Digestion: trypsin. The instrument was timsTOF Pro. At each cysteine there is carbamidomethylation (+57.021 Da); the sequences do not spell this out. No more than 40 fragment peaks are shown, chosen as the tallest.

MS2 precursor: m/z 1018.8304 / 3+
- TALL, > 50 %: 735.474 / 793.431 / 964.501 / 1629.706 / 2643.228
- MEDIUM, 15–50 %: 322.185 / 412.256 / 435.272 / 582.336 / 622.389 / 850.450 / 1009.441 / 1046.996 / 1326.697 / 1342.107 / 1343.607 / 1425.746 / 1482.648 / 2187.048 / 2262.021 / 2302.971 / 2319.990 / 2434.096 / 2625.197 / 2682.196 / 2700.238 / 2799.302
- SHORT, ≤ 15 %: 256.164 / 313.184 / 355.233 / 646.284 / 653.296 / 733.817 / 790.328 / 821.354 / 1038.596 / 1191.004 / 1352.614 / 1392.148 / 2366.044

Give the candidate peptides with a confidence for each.
GVVVGPILSQSSSDVFCDNENGPNFLFR, 99%

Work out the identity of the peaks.
256.16 b3+
322.19 y2+
355.23 b4+
412.26 b5+
435.27 y3+
582.34 y4+
622.39 b7+
653.30 y11-NH3++
735.47 b8+
793.43 y6+
850.45 y7+
964.50 y8+
1009.44 y17++
1326.70 b14+
1342.11 y24-NH3++
1425.75 b15+
1482.65 y12+
1629.71 y13+
2262.02 b22+
2302.97 y20-NH3+
2319.99 y20+
2625.20 y23-H2O+
2643.23 y23+
2682.20 y24-H2O+
2700.24 y24+
2799.30 y25+

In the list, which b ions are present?
b3, b4, b5, b7, b8, b14, b15 and b22.

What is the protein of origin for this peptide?
Cartilage acidic protein 1a (LOC110485474, A0A8K9URX9, Oncorhynchus mykiss), residues 238 to 265; number of other genes with the same peptide: 4.